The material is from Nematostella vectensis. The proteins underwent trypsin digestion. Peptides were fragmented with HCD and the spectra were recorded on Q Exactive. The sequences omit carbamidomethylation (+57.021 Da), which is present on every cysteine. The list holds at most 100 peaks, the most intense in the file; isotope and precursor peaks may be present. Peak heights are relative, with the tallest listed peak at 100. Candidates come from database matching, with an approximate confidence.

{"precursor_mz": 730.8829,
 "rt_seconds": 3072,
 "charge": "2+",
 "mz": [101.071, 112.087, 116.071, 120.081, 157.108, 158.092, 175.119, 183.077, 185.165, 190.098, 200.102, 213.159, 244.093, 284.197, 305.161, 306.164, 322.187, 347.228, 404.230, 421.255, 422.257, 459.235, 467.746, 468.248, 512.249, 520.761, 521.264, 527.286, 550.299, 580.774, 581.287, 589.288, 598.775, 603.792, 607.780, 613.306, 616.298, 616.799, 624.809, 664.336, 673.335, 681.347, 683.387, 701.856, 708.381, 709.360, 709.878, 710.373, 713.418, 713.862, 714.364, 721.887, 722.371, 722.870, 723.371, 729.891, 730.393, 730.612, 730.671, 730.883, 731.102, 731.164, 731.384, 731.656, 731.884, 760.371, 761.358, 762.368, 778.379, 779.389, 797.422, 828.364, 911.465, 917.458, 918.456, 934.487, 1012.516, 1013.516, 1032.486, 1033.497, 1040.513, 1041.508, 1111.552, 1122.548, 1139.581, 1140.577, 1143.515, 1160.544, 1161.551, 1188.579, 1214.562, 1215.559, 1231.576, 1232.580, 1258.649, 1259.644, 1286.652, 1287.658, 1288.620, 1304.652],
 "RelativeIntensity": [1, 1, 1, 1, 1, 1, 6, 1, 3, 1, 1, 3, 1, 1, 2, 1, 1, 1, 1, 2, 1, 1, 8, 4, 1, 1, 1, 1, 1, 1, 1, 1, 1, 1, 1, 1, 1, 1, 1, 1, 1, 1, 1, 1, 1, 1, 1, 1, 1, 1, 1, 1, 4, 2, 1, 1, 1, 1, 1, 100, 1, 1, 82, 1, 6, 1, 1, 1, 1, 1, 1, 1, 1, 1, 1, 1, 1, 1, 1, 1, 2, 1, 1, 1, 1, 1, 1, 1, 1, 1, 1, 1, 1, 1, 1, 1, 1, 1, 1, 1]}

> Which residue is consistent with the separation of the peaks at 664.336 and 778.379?
The residue matching the gap of 114.043 is asparagine (N), residue mass 114.043.

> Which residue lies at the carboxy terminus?
Arginine, i.e. R.

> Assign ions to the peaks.
175.119: y1
322.187: y2
421.255: y3
550.299: y4
664.336: y5
778.379: y6
934.487: y7
467.746: y7 2+
589.288: y9 2+
624.809: y10 2+
681.347: y11 2+
213.159: b2
284.197: b3
527.286: b5
683.387: b6
797.422: b7
911.465: b8
1040.513: b9
520.761: b9 2+
1139.581: b10
1286.652: b11
157.108: y1-H2O
158.092: y1-NH3
305.161: y2-NH3
404.230: y3-NH3
760.371: y6-H2O
761.358: y6-NH3
917.458: y7-NH3
459.235: y7-NH3 2+
1032.486: y8-NH3
1160.544: y9-NH3
580.774: y9-NH3 2+
1231.576: y10-NH3
616.298: y10-NH3 2+
512.249: b9-NH3 2+
1122.548: b10-NH3
185.165: a2
1012.516: a9
1258.649: a11
721.887: precursor-H2O 2+
722.371: precursor-NH3 2+
730.883: precursor 2+
200.102: internal-AQ
244.093: internal-QD
101.071: Imm-Q
112.087: Imm-R-NH3
120.081: Imm-F
306.164: y2-NH3 isotope
422.257: y3 isotope
468.248: y7 2+ isotope
521.264: b9 2+ isotope
616.799: y10-NH3 2+ isotope
722.870: precursor-NH3 2+ isotope
723.371: precursor-NH3 2+ 2nd isotope
731.384: precursor 2+ isotope
731.884: precursor 2+ 2nd isotope
762.368: y6-NH3 isotope
779.389: y6 isotope
918.456: y7-NH3 isotope
1013.516: a9 isotope
1033.497: y8-NH3 isotope
1041.508: b9 isotope
1140.577: b10 isotope
1161.551: y9-NH3 isotope
1232.580: y10-NH3 isotope
1259.644: a11 isotope
1287.658: b11 isotope

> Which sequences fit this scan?
1) VLAQDRNNEVFR, very strong, 99%